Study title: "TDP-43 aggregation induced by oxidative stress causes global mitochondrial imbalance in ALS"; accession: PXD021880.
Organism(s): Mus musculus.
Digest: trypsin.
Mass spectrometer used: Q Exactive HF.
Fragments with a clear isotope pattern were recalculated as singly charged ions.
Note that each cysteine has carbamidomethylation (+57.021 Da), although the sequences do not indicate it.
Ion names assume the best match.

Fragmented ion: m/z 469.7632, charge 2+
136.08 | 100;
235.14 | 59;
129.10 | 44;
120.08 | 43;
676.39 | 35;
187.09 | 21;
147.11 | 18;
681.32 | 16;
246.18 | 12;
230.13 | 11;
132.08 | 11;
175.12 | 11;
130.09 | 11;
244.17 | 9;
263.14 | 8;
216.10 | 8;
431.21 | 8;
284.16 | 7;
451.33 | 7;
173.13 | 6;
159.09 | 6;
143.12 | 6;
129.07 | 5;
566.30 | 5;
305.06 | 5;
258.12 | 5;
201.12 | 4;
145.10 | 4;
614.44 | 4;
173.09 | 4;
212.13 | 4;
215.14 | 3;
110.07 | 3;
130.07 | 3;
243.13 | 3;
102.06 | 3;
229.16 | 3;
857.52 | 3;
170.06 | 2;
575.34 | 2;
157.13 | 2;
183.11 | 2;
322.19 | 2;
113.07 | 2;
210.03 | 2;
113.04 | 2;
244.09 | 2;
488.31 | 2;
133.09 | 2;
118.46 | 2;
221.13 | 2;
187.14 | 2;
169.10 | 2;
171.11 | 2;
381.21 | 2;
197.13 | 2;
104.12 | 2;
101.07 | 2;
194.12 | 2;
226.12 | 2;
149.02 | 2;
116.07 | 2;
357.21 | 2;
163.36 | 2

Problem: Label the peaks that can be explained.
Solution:
- 147.11: y1
- 246.18: y2
- 488.31: y4
- 575.34: y5
- 676.39: y6
- 263.14: b2
- 129.10: y1-H2O
- 130.09: y1-NH3
- 229.16: y2-NH3
- 357.21: y3-H2O
- 235.14: a2
- 173.13: internal VT-CO
- 183.11: internal VT-H2O
- 201.12: internal VT
- 215.14: internal LE-CO
- 243.13: internal LE
- 431.21: internal TSLE
- 102.06: imm E
- 136.08: imm Y

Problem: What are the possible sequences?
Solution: YVTSLEVK (prob. 0.98)

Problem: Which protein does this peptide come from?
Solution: Testis-specific Y-encoded-like protein 1 (Tspyl1, O88852), residues 245 to 252.

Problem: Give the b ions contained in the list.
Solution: b2.

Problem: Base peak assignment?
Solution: What appears at m/z 136.08 is imm Y, namely the immonium ion of tyrosine.

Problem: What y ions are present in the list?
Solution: y1, y2, y4, y5 and y6.